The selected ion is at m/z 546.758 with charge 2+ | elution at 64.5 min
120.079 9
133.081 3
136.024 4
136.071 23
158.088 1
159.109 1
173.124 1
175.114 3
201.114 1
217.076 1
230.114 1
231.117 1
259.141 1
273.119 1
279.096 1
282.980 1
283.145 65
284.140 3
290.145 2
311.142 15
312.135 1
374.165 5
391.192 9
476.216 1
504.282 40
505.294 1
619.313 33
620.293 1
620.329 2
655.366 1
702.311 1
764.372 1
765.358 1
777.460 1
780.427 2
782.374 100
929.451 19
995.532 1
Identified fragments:
290.145 → y2 +DR
391.192 → y3 +T
504.282 → y4 +I
619.313 → y5 +D
782.374 → y6 +Y
929.451 → y7 +F
311.142 → b2 +YF
702.311 → b5 +YDI
273.119 → y2-NH3
374.165 → y3-NH3
764.372 → y6-H2O
765.358 → y6-NH3
283.145 → a2
120.079 → imm F
Peptide candidates:
1) YFYDITDR (confident, 99%)
PTMs: none
Elemental formula: C51H69N11O16
Share of listed intensity explained: 84%
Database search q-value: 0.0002
From protein: Aconitase/3-isopropylmalate dehydratase large subunit alpha/beta/alpha domain-containing protein (CHLRE_01g004500v5, A8JG03)
Order not shown by the fragments: D7-R8

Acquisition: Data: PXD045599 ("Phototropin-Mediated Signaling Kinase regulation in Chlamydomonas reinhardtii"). Sampled organism(s): Chlamydomonas reinhardtii. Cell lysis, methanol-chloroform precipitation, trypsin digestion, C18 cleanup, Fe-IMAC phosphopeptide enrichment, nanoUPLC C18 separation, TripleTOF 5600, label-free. The enzyme used for digestion was trypsin. Mass spectrometer used: TripleTOF 5600.